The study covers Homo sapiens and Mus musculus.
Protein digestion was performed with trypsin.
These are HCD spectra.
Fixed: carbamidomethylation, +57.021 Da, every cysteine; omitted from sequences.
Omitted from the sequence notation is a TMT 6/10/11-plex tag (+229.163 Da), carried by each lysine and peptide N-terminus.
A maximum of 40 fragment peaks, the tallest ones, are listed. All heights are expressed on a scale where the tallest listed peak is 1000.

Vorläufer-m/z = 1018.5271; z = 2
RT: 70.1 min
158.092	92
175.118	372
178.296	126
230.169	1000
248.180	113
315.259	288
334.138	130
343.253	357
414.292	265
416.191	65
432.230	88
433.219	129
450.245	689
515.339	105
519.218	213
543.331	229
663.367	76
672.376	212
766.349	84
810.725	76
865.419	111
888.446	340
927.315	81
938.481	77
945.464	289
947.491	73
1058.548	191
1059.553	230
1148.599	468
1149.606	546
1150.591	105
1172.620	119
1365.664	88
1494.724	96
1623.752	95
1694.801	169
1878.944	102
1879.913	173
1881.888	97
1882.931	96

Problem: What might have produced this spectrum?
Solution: LAEETDGIIVSNDQFR
Probability correct: 0.99

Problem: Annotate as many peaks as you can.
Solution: y1 (175.12), y3 (450.25), y6 (766.35), y7 (865.42), y10 (1148.60), b1 (343.25), b2 (414.29), b3 (543.33), b4 (672.38), b6 (888.45), b7 (945.46), b8 (1058.55), y1-NH3 (158.09), y3-H2O (432.23), y3-NH3 (433.22), a1 (315.26), a3 (515.34), intact tag (230.17), b8 13C (1059.55), y10 13C (1149.61)

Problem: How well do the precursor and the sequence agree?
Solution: The theoretical m/z is 1018.5285, which gives an error of -1.4 ppm.